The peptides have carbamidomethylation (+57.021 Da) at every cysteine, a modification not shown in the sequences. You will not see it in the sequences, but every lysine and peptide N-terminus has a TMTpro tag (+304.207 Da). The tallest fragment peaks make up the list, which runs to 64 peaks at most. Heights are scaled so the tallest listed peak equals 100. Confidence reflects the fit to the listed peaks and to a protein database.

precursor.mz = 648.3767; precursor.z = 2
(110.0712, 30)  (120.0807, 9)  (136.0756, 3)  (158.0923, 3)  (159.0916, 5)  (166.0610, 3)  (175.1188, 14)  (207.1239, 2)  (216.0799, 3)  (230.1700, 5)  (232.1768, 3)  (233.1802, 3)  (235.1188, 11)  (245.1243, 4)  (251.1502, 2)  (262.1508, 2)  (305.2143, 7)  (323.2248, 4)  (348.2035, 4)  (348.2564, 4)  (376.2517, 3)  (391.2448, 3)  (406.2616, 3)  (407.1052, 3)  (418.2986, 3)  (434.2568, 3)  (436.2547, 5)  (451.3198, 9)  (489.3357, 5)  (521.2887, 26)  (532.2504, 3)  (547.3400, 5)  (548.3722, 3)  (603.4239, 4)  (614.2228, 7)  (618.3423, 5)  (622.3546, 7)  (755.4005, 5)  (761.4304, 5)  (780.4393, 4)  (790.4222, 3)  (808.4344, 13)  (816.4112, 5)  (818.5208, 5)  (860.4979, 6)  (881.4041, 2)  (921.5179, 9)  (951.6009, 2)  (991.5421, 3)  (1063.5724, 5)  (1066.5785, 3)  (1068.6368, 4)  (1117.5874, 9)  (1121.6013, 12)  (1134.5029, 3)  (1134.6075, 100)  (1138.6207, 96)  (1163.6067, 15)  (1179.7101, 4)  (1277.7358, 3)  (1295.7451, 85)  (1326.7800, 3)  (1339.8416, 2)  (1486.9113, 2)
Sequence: MVSWIISR
Certainty: 90%
Formula: C53[13C]7H99N13[15N]2O14S
Precursor error: -0.3 ppm
Intensity explained: 27%
Cleavages seen: 7 of 7
Observed mass: 1294.739 Da
Order not shown by the fragments: none
Ions assigned:
| m/z | ion |
|---|---|
| 158.0923 | y1-NH3 |
| 159.0916 | W immonium |
| 175.1188 | y1 |
| 245.1243 | y2-NH3 |
| 262.1508 | y2 |
| 305.2143 | cleaved tag |
| 436.2547 | b1 |
| 622.3546 | b3 |
| 761.4304 | y6 |
| 780.4393 | a4 |
| 790.4222 | b4-H2O |
| 808.4344 | b4 |
| 860.4979 | y7 |
| 921.5179 | b5 |
| 1295.7451 | parent |

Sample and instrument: Sample from Rattus norvegicus. Conditions of this sample: material: hippocampus; time: aged (70 weeks old at start); tmt mix: ethanol gavage and water gavage rats; fraction: 24. Digestion enzyme: trypsin. Run on Q Exactive HF.